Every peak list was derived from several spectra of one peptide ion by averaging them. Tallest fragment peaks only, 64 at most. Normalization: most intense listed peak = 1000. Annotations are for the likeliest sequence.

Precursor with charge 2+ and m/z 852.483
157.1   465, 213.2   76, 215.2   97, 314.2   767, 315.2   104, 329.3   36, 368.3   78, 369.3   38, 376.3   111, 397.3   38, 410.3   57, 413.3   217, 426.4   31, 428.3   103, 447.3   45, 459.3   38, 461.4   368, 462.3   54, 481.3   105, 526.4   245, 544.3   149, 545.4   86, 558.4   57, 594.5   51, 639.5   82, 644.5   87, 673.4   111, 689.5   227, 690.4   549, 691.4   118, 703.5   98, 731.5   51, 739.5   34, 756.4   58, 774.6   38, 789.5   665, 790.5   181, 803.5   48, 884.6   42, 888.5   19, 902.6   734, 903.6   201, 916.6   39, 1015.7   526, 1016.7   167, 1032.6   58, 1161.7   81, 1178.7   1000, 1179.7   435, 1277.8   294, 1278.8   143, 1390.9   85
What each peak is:
461.4 y_4
690.4 y_6 +ND
789.5 y_7 +V
902.6 y_8 +L
1015.7 y_9 +L
1178.7 y_10 +Y
1277.8 y_11 +V
639.5 y_11^2
1390.9 y_12 +L
314.2 b_3 +ALE
526.4 b_5 +LV
689.5 b_6 +Y
558.4 y_5-H2O
673.4 y_6-NH3
884.6 y_8-H2O
1161.7 y_10-NH3
410.3 b_4-NH3
157.1 a_2
774.6 a_7
462.3 y_4 M+1
691.4 y_6 M+1
790.5 y_7 M+1
903.6 y_8 M+1
1016.7 y_9 M+1
1179.7 y_10 M+1
1278.8 y_11 M+1
Potential peptides:
* ALELVYLLVNDTNVK, probability 0.99
Modifications: none; Intensity explained: 80%; Residues whose order the peaks leave open: A1-E3, N10-D11, T12-K15

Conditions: Taxon: Zea mays. Which fragmentation method? HCD. Fragment masses are of low resolution, good to about 0.5 m/z.